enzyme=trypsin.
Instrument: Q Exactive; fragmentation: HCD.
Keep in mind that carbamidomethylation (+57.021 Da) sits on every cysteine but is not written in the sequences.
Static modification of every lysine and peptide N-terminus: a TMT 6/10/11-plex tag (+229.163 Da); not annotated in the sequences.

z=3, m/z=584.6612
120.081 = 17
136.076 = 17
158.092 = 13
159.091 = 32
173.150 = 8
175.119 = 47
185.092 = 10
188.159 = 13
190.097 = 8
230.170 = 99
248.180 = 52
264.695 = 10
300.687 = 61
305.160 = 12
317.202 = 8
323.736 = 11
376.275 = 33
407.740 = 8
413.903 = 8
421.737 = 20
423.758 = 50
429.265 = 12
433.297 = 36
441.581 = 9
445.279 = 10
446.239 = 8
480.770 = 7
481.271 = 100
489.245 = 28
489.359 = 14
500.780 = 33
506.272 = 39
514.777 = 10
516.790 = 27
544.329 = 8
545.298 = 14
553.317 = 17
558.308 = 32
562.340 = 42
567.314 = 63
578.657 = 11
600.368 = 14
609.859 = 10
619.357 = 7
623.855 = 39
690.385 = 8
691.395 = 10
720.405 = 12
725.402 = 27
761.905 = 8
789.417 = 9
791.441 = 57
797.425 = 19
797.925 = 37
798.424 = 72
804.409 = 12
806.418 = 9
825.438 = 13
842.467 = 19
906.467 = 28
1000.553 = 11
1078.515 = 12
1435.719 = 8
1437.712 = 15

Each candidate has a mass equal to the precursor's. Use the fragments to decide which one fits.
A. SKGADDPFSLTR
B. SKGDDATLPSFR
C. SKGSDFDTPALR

B

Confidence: 0.99
Fragment ions: y1 +R at 175.119; y4 +PSF at 506.272; y5 +L at 619.357; y6 +T at 720.405; y7 +A at 791.441; y8 +D at 906.467; y10 +GD at 1078.515; b1 +S at 317.202; b4(2+) +KGD at 423.758; b5(2+) +D at 481.271; b6(2+) +A at 516.790; b7(2+) +T at 567.314; b8(2+) +L at 623.855; y1-NH3 at 158.092; y2-NH3 at 305.160; y4-NH3 at 489.245; b7-H2O(2+) at 558.308; precursor-H2O(3+) at 578.657; int PS at 185.092; Imm-F at 120.081; whole tag at 230.170
Likely also present: RVDQNWYEGK (3+, m/z 584.98): y1 at 376.275; y2 at 433.297; y3 at 562.340; b3 at 600.368; y4 at 725.402; b5 at 842.467